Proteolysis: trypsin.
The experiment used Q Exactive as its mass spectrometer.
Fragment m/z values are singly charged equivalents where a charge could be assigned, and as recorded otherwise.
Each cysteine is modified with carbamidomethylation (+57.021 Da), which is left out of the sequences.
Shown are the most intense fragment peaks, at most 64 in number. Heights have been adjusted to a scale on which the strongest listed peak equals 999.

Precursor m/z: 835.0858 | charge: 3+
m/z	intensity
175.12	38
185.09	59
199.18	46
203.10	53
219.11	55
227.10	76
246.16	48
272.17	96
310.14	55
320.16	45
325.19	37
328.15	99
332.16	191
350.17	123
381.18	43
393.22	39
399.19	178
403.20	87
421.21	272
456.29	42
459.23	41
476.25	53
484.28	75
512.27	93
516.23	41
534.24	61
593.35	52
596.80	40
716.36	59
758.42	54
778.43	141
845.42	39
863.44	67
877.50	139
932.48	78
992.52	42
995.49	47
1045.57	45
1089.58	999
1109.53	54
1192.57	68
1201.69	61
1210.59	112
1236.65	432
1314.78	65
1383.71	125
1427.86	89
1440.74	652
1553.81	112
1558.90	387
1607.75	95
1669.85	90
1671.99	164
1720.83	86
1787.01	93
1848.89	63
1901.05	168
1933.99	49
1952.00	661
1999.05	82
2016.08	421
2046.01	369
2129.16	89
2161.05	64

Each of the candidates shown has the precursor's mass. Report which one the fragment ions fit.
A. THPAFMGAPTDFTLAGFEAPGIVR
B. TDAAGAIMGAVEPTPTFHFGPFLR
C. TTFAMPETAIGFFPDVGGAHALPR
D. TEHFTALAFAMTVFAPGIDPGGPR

C (TTFAMPETAIGFFPDVGGAHALPR).

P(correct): 0.99
Peak identities:
mz,ion
175.12,y(1)
185.09,b(2)-H2O
203.10,b(2)
219.11,internal FA
227.10,internal PE
272.17,y(2)
310.14,internal PET-H2O
320.16,internal TFA
328.15,internal PET
332.16,b(3)-H2O
350.17,b(3)
399.19,internal PETA
403.20,b(4)-H2O
421.21,b(4)
456.29,y(4)
459.23,internal FPDV
512.27,internal PETAI
534.24,b(5)-H2O
593.35,y(5)
778.43,y(8)
877.50,y(9)
992.52,y(10)
1089.58,y(11)
1236.65,y(12)
1383.71,y(13)
1440.74,y(14)
1553.81,y(15)
1933.99,y(19)-H2O
1952.00,y(19)